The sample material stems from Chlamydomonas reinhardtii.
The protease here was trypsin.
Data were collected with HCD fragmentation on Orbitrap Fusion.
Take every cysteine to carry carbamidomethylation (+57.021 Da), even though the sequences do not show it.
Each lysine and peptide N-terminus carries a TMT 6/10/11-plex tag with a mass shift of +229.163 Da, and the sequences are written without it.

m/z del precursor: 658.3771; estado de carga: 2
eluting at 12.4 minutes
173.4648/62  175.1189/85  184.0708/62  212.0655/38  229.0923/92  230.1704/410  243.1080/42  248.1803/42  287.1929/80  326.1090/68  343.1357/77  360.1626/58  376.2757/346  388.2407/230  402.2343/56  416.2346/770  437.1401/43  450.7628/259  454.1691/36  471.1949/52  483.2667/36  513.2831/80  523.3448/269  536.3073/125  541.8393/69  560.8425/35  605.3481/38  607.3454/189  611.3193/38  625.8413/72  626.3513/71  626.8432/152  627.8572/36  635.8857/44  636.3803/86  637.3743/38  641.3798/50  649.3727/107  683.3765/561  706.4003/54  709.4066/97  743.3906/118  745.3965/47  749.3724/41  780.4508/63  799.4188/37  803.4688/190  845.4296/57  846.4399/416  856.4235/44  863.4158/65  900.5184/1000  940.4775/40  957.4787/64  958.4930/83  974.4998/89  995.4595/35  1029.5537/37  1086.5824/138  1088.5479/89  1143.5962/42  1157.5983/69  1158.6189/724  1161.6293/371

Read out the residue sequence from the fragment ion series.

The 2+ precursor at m/z 658.3771 corresponds to a neutral mass of 1314.740 Da.

Take water plus a proton (19.018) as the start and read the y series from the C-terminus:
y1 376.2757: +357.2579 = K(+229.16)
y2 536.3073: +160.0316 = C(+57.02)
y3 607.3454: +71.0381 = A
y4 706.4003: +99.0549 = V
y5 803.4688: +97.0685 = P
y6 900.5184: +97.0496 = P
y7 1029.5537: +129.0353 = E
Last y ion to whole peptide (MH+): 286.19 = G with the terminal +229.16

The b-ion series, read from the N-terminus, with a start of 1.007 (one proton):
b1 287.1929: +286.1856 = G with the terminal +229.16
b2 416.2346: +129.0417 = E
b3 513.2831: +97.0485 = P
b5 709.4066: +196.1235 = a gap that fits P + V (order open)
b6 780.4508: +71.0442 = A
b7 940.4775: +160.0267 = C(+57.02)
Subtracting water and the last b ion from MH+: 357.26 = K(+229.16)

Matched peptide: GEPPVACK. Calculated mass: 1314.737 Da.

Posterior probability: 99%
Fragment ions:
230.1704,whole tag
287.1929,b1
376.2757,y1
388.2407,a2
402.2343,y5(2+)
416.2346,b2
450.7628,y6(2+)
513.2831,b3
536.3073,y2
607.3454,y3
649.3727,precursor-H2O(2+)
706.4003,y4
709.4066,b5
780.4508,b6
803.4688,y5
900.5184,y6
940.4775,b7
1029.5537,y7